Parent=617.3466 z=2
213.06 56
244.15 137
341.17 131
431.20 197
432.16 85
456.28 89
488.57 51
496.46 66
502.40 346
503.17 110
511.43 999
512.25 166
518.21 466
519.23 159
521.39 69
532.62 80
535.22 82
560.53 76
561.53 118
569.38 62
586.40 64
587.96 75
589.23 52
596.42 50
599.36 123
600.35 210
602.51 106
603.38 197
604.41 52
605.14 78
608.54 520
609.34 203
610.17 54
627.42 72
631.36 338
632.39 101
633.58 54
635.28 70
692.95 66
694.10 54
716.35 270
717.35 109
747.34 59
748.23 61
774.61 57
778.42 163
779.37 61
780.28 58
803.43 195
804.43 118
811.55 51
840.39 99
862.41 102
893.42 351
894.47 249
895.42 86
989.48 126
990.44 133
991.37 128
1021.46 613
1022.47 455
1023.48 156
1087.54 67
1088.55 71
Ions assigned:
431.20  y4
518.21  y5 +S
631.36  y6 +I
778.42  y7 +F
893.42  y8 +D
1021.46  y9 +Q
511.43  y9^2
213.06  b2 +LV
341.17  b3 +Q
456.28  b4 +D
603.38  b5 +F
716.35  b6 +I
803.43  b7 +S
1087.54  b10 +GNL
502.40  y9-18^2
608.54  precursor-18^2
519.23  y5 iso1
604.41  b5 iso1
632.39  y6 iso1
717.35  b6 iso1
779.37  y7 iso1
804.43  b7 iso1
894.47  y8 iso1
1022.47  y9 iso1
Best match: LVQDFISGNLK
Confidence: 0.99
Modified residues: none
Formula: C56H92N14O17
Explained intensity: 64%
Protein: Glycosyltransferase (KP509_16G058500, A0A8T2T3C3)
Location: 482-492
Organism: Ceratopteris richardii
Residues the ladder does not order: L1-V2, G8-L10

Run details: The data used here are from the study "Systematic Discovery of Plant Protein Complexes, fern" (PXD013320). Material from Ceratopteris richardii was analysed. Experimental condition: run type: fraction series; material: frond extract; extract: native extract, size exclusion chromatography. The digest was prepared with trypsin. Spectrometer: Orbitrap Fusion. Fragments were measured at unit resolution, so match them within 0.5 m/z.